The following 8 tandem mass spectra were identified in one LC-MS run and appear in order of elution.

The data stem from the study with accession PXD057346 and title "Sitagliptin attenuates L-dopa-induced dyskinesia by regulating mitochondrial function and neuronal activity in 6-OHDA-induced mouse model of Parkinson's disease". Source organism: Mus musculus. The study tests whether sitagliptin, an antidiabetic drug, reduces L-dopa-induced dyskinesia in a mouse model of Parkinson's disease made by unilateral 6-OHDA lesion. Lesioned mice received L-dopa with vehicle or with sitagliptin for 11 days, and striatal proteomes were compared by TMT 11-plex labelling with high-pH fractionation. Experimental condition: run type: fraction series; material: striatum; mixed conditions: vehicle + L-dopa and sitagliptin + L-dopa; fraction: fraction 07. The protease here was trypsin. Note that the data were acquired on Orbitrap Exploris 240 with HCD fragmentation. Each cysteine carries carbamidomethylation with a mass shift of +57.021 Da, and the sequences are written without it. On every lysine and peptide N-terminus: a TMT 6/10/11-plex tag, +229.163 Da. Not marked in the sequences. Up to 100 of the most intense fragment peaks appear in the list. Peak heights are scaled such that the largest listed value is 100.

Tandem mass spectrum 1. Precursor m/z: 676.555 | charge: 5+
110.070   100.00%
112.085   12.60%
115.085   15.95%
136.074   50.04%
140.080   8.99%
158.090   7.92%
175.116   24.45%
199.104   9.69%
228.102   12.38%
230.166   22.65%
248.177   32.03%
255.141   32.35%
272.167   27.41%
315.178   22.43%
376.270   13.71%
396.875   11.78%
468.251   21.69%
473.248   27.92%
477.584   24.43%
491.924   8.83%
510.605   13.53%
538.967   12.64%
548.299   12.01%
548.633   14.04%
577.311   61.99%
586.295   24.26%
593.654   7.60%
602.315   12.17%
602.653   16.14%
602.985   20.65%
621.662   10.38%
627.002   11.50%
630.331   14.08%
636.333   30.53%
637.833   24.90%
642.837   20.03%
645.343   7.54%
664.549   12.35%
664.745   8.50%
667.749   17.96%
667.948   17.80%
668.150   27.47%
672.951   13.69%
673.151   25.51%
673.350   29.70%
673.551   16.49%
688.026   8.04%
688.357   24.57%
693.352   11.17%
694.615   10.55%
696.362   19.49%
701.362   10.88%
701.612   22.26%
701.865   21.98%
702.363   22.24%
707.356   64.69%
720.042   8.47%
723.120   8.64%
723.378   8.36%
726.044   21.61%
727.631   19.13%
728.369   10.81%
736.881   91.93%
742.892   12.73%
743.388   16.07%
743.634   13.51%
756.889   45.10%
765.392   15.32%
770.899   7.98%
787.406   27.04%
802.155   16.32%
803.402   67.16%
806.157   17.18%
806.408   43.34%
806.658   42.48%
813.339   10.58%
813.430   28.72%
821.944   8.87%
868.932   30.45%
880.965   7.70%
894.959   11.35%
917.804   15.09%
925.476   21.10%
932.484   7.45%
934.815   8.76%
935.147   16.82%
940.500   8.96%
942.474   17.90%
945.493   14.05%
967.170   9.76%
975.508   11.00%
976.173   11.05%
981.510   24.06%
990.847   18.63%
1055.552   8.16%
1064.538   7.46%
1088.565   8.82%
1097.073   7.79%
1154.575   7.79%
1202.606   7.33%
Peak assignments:
mz,ion
175.116,y1
272.167,y2
577.311,y5
803.402,y7
602.315,y10²⁺
637.833,y11²⁺
688.357,y12²⁺
736.881,y13²⁺
787.406,y14²⁺
868.932,y15²⁺
925.476,y16²⁺
693.352,y18³⁺
473.248,b3
315.178,b4²⁺
396.875,b9³⁺
477.584,b11³⁺
510.605,b12³⁺
821.944,b13²⁺
548.299,b13³⁺
602.653,b14³⁺
636.333,b15³⁺
702.363,b17³⁺
1088.565,b18²⁺
726.044,b18³⁺
934.815,b23³⁺
967.170,b24³⁺
990.847,b25³⁺
158.090,y1-NH3
255.141,y2-NH3
942.474,y8-NH3
1055.552,y9-NH3
728.369,y13-NH3²⁺
586.295,b9-NH3²⁺
642.837,b10-NH3²⁺
707.356,b11-NH3²⁺
756.889,b12-NH3²⁺
813.430,b13-NH3²⁺
894.959,b14-NH3²⁺
945.493,b15-NH3²⁺
672.951,precursor-H2O⁵⁺
673.151,precursor-NH3⁵⁺
199.104,internal TP
110.070,immonium H
112.085,immonium R-NH3
136.074,immonium Y
230.166,intact tag
548.633,b13³⁺ iso1
602.985,b14³⁺ iso1
673.350,precursor-NH3⁵⁺ iso1
673.551,precursor-NH3⁵⁺ iso2
935.147,b23³⁺ iso1
Best hit: GADRSTSQRIEVLYTPTAMIRPEPAHPR [confident, 99%]
PTMs: only the fixed ones
Chemical formula: C143[13C]4H241N44[15N]O44S

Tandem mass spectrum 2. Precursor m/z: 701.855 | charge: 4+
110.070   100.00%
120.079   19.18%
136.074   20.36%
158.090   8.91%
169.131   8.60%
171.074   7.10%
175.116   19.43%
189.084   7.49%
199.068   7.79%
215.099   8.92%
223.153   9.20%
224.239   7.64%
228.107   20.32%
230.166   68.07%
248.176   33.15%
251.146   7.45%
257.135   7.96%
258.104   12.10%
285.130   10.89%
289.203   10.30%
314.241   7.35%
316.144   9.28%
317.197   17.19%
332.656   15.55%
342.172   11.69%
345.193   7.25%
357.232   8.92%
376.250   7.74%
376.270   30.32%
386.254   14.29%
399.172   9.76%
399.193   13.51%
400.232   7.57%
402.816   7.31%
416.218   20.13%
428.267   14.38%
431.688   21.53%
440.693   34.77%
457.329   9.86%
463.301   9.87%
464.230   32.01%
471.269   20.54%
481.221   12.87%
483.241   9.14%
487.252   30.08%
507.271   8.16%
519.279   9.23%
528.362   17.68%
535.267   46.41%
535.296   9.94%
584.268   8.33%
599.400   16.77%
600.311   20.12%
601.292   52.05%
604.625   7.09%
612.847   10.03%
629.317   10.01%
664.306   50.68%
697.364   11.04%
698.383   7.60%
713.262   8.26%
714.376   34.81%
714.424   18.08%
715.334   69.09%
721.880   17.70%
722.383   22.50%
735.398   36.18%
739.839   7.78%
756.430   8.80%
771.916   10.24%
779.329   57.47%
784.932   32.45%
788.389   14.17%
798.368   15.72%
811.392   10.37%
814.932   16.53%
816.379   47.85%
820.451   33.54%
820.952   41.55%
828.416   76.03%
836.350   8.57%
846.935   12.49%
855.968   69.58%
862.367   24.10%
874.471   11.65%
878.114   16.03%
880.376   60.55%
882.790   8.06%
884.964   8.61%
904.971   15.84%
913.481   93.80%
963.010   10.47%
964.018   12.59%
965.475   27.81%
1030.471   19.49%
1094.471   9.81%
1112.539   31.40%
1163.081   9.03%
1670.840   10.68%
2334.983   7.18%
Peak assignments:
mz,ion
175.116,y1
416.218,y4
487.252,y5
601.292,y6
714.376,y7
828.416,y8
965.475,y9
483.241,y9²⁺
1112.539,y10
735.398,y11²⁺
784.932,y12²⁺
820.451,y13²⁺
855.968,y14²⁺
913.481,y15²⁺
963.010,y16²⁺
317.197,b1
464.230,b2
535.267,b3
664.306,b4
779.329,b5
880.376,b6
1094.471,b8
846.935,b12²⁺
158.090,y1-NH3
342.172,y3-NH3
399.193,y4-NH3
584.268,y6-NH3
811.392,y8-NH3
904.971,y15-NH3²⁺
400.232,b2-CH4SO
471.269,b3-CH4SO
600.311,b4-CH4SO
715.334,b5-CH4SO
816.379,b6-CH4SO
862.367,b6-H2O
1030.471,b8-CH4SO
289.203,a1
507.271,a3
215.099,internal VD
257.135,internal FH-CO
258.104,internal DAA
285.130,internal FH
316.144,internal DTV
399.172,internal FHN
457.329,internal VK
528.362,internal AVK
599.400,internal AAVK
110.070,immonium H
120.079,immonium F
230.166,intact tag
820.952,y13²⁺ iso1
Best hit: SM[Oxidation]AEDTVDAAVKFHNLNAGPSR [confident, 99%]
PTMs: oxidation on M2
Chemical formula: C114[13C]8H196N32[15N]2O39S

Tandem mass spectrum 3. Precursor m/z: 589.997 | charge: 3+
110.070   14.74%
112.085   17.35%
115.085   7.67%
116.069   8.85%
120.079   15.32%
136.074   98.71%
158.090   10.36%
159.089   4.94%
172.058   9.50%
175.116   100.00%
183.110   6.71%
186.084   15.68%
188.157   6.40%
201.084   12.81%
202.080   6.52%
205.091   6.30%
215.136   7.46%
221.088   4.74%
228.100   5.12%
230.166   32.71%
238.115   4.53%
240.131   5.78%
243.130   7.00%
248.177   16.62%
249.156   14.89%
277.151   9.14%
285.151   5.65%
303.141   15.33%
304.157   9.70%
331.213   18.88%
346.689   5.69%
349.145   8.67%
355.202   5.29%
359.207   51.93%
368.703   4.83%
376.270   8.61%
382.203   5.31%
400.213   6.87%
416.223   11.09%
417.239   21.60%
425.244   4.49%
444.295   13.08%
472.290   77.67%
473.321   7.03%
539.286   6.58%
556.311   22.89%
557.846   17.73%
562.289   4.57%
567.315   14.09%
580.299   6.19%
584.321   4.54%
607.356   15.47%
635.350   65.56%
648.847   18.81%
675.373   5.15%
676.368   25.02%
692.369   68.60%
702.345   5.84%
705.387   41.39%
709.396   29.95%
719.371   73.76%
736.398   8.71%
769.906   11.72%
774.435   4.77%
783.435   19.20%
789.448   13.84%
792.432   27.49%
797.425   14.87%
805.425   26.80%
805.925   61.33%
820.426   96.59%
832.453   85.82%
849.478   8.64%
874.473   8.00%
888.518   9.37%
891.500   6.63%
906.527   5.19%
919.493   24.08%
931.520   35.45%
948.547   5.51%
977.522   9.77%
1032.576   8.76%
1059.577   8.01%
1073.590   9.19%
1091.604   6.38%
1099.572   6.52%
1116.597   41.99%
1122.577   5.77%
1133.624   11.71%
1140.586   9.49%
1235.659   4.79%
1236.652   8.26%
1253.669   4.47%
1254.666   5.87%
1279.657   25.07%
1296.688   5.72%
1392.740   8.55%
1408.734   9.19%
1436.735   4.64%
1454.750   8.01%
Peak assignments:
mz,ion
175.116,y1
304.157,y2
417.239,y3
736.398,y5
368.703,y5²⁺
849.478,y6
425.244,y6²⁺
948.547,y7
1133.624,y9
567.315,y9²⁺
1296.688,y10
648.847,y10²⁺
705.387,y11²⁺
359.207,b1
472.290,b2
635.350,b3
692.369,b4
820.426,b5
919.493,b6
1032.576,b7
676.368,b9²⁺
158.090,y1-NH3
400.213,y3-NH3
556.311,y4-NH3
719.371,y5-NH3
832.453,y6-NH3
931.520,y7-NH3
1059.577,y8-NH3
1116.597,y9-NH3
1279.657,y10-NH3
1392.740,y11-NH3
331.213,a1
444.295,a2
607.356,a3
792.432,a5
891.500,a6
584.321,precursor-NH3³⁺
186.084,internal GQ
215.136,internal LE-CO
221.088,internal YG
243.130,internal LE
249.156,internal LY-CO
277.151,internal LY
285.151,internal GQV
349.145,internal YGQ
562.289,internal YRLE
112.085,immonium R-NH3
136.074,immonium Y
230.166,intact tag
Best hit: ELYGQVLYRLER [confident, 99%]
PTMs: only the fixed ones
Chemical formula: C78[13C]4H131N20[15N]O22

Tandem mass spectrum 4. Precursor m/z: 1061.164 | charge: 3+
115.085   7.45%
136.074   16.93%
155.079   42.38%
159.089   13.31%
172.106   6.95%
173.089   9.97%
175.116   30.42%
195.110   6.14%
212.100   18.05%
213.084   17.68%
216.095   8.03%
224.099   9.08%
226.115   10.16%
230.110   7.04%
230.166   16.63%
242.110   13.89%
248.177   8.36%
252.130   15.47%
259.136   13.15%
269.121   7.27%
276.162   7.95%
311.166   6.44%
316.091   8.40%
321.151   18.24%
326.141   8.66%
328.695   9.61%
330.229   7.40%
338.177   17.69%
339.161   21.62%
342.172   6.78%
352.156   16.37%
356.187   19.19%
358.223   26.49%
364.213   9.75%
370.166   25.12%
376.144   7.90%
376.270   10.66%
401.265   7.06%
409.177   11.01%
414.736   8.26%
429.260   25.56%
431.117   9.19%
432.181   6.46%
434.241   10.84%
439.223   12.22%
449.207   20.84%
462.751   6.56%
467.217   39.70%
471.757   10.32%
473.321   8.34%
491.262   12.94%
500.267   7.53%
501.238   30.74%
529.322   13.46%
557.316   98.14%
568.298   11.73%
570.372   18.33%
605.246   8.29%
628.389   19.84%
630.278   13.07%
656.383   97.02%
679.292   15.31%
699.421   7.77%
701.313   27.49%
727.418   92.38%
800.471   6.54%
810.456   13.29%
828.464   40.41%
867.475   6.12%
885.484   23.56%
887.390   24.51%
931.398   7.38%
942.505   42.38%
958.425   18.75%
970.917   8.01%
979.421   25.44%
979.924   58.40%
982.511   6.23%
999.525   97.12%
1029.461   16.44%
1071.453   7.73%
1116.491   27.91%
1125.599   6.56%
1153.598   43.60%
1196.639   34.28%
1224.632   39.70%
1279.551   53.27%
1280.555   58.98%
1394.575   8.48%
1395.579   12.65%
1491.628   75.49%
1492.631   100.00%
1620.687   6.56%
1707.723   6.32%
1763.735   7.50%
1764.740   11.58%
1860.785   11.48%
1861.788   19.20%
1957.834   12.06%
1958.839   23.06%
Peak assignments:
mz,ion
175.116,y1
338.177,y2
501.238,y3
630.278,y4
701.313,y5
887.390,y6
958.425,y7
1029.461,y8
1116.491,y9
1279.551,y10
1394.575,y11
1491.628,y12
1763.735,y15
1860.785,y16
1957.834,y17
979.421,y17²⁺
358.223,b1
429.260,b2
557.316,b3
656.383,b4
727.418,b5
828.464,b6
885.484,b7
942.505,b8
999.525,b9
1153.598,b11
1224.632,b12
321.151,y2-NH3
970.917,y17-NH3²⁺
810.456,b6-H2O
867.475,b7-H2O
330.229,a1
401.265,a2
529.322,a3
628.389,a4
699.421,a5
800.471,a6
1125.599,a11
1196.639,a12
155.079,internal GP
173.089,internal AT
195.110,internal PP
212.100,internal GGP
213.084,internal PD
216.095,internal SQ
224.099,internal PGS-H2O
226.115,internal QP
230.110,internal ATG
242.110,internal PGS
252.130,internal PPG
269.121,internal GGGP
339.161,internal PPGS
370.166,internal PGSQ
376.144,internal PDY
467.217,internal PPGSQ
605.246,internal PDYSAA
136.074,immonium Y
159.089,immonium W
230.166,intact tag
979.924,y17²⁺ iso1
1280.555,y10 iso1
1395.579,y11 iso1
1492.631,y12 iso1
1764.740,y15 iso1
1861.788,y16 iso1
1958.839,y17 iso1
Best hit: QAQVATGGGPGAPPGSQPDYSAAWAEYYR [confident, 99%]
PTMs: only the fixed ones
Chemical formula: C139[13C]4H206N37[15N]O45

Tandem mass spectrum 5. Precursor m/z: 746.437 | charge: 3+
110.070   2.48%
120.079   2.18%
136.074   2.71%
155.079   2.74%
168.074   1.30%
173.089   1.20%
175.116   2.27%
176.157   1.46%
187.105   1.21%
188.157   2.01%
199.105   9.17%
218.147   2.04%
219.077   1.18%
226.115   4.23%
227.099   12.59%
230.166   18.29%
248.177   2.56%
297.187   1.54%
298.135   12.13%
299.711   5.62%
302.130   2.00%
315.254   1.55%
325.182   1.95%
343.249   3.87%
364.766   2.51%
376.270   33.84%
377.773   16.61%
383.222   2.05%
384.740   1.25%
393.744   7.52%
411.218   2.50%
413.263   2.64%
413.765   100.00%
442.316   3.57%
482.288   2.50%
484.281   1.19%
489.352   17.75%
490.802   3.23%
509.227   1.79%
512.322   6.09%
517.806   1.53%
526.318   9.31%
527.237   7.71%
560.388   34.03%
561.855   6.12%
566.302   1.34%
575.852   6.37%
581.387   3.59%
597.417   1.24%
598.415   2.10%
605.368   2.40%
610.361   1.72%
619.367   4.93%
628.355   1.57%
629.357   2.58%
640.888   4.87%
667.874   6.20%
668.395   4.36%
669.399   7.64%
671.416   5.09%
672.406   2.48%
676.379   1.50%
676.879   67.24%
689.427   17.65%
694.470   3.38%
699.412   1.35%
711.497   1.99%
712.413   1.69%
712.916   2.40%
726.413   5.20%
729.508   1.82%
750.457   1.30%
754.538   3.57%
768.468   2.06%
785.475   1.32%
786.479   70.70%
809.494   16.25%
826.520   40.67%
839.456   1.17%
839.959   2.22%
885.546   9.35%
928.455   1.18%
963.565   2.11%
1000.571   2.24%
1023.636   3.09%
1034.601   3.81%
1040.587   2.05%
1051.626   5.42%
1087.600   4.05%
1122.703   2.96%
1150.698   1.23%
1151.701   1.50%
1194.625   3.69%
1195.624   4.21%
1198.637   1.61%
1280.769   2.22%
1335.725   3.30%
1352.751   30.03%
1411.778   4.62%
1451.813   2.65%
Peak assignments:
mz,ion
376.270,y1
489.352,y2
560.388,y3
689.427,y4
786.479,y5
393.744,y5²⁺
885.546,y6
1000.571,y7
1087.600,y8
629.357,y10²⁺
1411.778,y12
343.249,b1
442.316,b2
598.415,b3
299.711,b3²⁺
711.497,b4
826.520,b5
413.765,b5²⁺
490.802,b7²⁺
1051.626,b8
526.318,b8²⁺
1150.698,b9
575.852,b9²⁺
619.367,b10²⁺
1352.751,b11
676.879,b11²⁺
1451.813,b12
726.413,b12²⁺
839.456,b14²⁺
671.416,y4-H2O
672.406,y4-NH3
768.468,y5-H2O
384.740,y5-H2O²⁺
581.387,b3-NH3
694.470,b4-NH3
809.494,b5-NH3
963.565,b7-NH3
482.288,b7-NH3²⁺
1034.601,b8-NH3
517.806,b8-NH3²⁺
610.361,b10-H2O²⁺
1335.725,b11-NH3
667.874,b11-H2O²⁺
315.254,a1
1023.636,a8
1122.703,a9
155.079,internal PG
187.105,internal VS
199.105,internal PE-CO
226.115,internal PGA
227.099,internal PE
298.135,internal PEA
302.130,internal VSD
325.182,internal PGAV
411.218,internal PEAI
484.281,internal VRLD
527.237,internal PGAVSD
230.166,intact tag
839.959,b14²⁺ iso1
1151.701,b9 iso1
Best hit: LVRLDPGAVSDVPEAIK [confident, 99%]
PTMs: only the fixed ones
Chemical formula: C95[13C]8H175N23[15N]2O29

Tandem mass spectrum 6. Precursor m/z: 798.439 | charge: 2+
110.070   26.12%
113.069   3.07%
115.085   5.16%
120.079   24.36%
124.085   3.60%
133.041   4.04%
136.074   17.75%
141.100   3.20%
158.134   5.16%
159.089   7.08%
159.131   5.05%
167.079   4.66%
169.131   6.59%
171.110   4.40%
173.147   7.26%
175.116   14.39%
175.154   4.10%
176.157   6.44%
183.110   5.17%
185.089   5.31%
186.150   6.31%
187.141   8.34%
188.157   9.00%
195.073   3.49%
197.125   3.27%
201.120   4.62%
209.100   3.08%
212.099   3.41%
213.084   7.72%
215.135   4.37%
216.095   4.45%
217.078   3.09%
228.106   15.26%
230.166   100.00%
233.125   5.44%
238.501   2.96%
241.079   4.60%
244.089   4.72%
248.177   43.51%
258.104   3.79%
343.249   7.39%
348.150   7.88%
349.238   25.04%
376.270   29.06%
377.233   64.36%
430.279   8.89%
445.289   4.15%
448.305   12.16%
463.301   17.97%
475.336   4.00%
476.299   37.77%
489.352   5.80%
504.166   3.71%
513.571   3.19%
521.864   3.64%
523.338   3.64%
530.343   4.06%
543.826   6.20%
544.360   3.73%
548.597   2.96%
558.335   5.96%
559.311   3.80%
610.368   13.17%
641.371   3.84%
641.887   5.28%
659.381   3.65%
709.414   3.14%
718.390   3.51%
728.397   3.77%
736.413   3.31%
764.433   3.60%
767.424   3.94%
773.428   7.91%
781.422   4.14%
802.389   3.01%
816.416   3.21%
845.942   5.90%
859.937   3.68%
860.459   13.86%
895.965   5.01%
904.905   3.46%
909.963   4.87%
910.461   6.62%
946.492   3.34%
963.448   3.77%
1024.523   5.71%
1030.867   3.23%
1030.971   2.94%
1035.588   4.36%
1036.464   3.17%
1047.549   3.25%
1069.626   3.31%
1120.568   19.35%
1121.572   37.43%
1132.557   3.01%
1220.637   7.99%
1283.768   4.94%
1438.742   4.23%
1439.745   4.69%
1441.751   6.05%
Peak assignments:
mz,ion
376.270,y1
463.301,y2
610.368,y3
773.428,y4
860.459,y5
1120.568,y7
377.233,b1
476.299,b2
736.413,b4
445.289,y2-H2O
349.238,a1
448.305,a2
348.150,internal PYS
120.079,immonium F
136.074,immonium Y
230.166,intact tag
Best hit: FVPYSYFSK [confident, 99%]
PTMs: only the fixed ones
Chemical formula: C74[13C]8H116N12[15N]2O18

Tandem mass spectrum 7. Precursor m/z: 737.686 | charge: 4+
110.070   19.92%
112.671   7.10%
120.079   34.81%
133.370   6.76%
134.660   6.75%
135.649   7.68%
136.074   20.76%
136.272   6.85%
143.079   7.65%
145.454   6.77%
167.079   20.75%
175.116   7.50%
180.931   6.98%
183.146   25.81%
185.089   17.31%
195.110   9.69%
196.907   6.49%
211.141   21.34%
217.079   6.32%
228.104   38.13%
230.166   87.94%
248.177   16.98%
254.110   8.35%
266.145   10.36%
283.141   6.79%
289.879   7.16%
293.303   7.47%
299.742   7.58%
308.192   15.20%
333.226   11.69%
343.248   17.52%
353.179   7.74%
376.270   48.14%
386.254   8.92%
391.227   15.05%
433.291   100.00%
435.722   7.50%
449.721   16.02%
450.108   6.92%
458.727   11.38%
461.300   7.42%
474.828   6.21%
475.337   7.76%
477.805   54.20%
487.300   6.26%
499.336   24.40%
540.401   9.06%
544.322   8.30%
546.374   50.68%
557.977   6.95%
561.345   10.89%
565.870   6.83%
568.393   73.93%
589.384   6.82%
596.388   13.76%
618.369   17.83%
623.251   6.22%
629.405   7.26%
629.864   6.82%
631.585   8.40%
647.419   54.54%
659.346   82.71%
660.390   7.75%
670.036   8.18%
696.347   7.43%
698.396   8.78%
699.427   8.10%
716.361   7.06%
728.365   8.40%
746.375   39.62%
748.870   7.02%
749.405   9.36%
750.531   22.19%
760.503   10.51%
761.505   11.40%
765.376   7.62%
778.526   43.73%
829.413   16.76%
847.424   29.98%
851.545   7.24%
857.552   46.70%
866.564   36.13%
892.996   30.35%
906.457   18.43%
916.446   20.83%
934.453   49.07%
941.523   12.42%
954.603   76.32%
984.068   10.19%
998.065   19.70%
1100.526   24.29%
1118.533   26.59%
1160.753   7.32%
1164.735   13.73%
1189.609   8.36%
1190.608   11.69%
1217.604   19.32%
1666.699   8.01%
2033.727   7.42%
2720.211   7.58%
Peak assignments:
mz,ion
376.270,y1
433.291,y2
546.374,y3
647.419,y4
760.503,y5
857.552,y6
954.603,y7
477.805,y7²⁺
1164.735,y9
761.505,y10²⁺
866.564,y12²⁺
343.248,b1
487.300,b3
544.322,b4
629.405,y4-H2O
728.365,b6-NH3
829.413,b7-NH3
916.446,b8-NH3
1100.526,b10-NH3
308.192,internal PLP
568.393,internal PLK
778.526,internal PLKPL
851.545,internal PSVPLK
230.166,intact tag
Best hit: IGSGNSTSPSVPLKPLPPLTLGK [fairly confident, 90%]
PTMs: only the fixed ones
Chemical formula: C126[13C]12H234N29[15N]3O37

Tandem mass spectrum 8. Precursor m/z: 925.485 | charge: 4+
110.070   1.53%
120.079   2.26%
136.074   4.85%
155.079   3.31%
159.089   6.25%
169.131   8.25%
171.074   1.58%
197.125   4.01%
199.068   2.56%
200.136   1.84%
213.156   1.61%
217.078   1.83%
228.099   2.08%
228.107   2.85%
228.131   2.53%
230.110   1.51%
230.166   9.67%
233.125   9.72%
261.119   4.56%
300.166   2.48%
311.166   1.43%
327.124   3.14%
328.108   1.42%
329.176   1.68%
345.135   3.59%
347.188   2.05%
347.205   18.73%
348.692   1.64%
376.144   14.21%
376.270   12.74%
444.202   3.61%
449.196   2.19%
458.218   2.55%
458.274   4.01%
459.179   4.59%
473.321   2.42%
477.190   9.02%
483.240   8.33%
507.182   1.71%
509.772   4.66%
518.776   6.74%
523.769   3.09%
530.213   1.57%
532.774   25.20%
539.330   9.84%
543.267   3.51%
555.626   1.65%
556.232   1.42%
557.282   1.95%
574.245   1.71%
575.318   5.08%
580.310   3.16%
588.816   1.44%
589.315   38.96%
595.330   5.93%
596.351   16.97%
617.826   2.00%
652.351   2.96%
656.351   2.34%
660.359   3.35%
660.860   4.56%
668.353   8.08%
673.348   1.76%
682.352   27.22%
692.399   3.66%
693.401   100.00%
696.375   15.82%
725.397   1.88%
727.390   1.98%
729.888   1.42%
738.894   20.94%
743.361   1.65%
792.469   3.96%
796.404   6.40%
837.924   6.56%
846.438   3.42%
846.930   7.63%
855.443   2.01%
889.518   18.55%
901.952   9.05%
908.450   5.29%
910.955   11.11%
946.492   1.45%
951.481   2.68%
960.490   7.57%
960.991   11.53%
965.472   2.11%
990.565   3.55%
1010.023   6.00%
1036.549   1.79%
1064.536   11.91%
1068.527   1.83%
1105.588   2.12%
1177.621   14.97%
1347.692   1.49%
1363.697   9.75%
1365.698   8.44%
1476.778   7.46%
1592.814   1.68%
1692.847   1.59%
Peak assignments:
mz,ion
376.270,y1
539.330,y2
596.351,y3
693.401,y4
347.205,y4²⁺
792.469,y5
889.518,y6
990.565,y7
1105.588,y8
1365.698,y10
458.274,b2
595.330,b3
696.375,b4
348.692,b4²⁺
908.450,b6
965.472,b7
483.240,b7²⁺
1064.536,b8
532.774,b8²⁺
1177.621,b9
589.315,b9²⁺
1363.697,b10
682.352,b10²⁺
1476.778,b11
738.894,b11²⁺
796.404,b12²⁺
1692.847,b13
846.930,b13²⁺
910.955,b14²⁺
960.490,b15²⁺
1010.023,b16²⁺
1347.692,y10-H2O
523.769,b8-H2O²⁺
580.310,b9-H2O²⁺
673.348,b10-H2O²⁺
729.888,b11-H2O²⁺
837.924,b13-H2O²⁺
901.952,b14-H2O²⁺
951.481,b15-H2O²⁺
1036.549,a8
155.079,internal PG
169.131,internal PV-CO
197.125,internal PV
199.068,internal DT-H2O
200.136,internal QV-CO
213.156,internal VL
217.078,internal DT
228.131,internal QV
230.110,internal TQ
233.125,internal PY-CO
261.119,internal PY
300.166,internal LW
311.166,internal TQV-H2O
327.124,internal DTQ-H2O
329.176,internal TQV
345.135,internal DTQ
376.144,internal PYD
444.202,internal DTQV
458.218,internal LDTQ
477.190,internal PYDT
507.182,internal MPYD
574.245,internal PYDTP
110.070,immonium H
136.074,immonium Y
159.089,immonium W
230.166,intact tag
960.991,b15²⁺ iso1
Best hit: VEHTPDGVLWLDTQVVLAMPYDTPVPGYK [confident, 99%]
PTMs: only the fixed ones
Chemical formula: C166[13C]8H266N36[15N]2O48S